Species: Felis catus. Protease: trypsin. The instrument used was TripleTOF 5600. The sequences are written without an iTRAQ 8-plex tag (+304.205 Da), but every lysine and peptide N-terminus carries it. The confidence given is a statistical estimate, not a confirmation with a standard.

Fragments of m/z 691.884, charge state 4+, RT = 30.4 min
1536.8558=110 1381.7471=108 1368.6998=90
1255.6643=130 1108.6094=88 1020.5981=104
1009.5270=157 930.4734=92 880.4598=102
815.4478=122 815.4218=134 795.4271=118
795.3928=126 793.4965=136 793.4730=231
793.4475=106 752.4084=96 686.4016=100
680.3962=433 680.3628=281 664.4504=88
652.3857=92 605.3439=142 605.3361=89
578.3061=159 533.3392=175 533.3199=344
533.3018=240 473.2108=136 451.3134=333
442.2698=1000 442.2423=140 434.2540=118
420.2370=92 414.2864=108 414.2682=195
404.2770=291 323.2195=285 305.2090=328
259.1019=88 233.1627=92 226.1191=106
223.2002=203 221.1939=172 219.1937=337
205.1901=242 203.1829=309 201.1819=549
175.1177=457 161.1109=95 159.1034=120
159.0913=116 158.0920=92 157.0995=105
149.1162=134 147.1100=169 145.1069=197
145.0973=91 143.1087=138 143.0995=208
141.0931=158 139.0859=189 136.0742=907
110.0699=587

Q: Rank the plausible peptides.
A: VEFLLNAHSSKDEVQNAVR (confidence 0.99)

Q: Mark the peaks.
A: immonium H (110.0699) | y1-NH3 (158.0920) | y1 (175.1177) | b1 (404.2770) | y4-NH3 (442.2423) | b2 (533.3199) | a3 (652.3857) | b3 (680.3962) | y6 (686.4016) | b4 (793.4730) | y7 (815.4478) | y8 (930.4734) | b6 (1020.5981) | y11 (1536.8558)